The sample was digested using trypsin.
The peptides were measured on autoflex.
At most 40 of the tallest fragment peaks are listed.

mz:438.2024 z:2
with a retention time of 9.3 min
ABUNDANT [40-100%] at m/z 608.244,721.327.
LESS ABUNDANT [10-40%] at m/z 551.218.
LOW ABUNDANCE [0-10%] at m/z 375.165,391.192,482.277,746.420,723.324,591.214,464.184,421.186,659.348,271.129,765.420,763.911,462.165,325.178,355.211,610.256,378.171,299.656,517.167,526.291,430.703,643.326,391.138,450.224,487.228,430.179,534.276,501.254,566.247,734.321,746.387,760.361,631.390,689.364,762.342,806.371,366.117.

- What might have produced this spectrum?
  GPLGC(+57.02)SER
Probability: 99%
Next best: -

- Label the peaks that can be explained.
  {"y3": 391.19, "y4": 551.22, "y5-NH3": 591.21, "y5": 608.24, "y6": 721.33}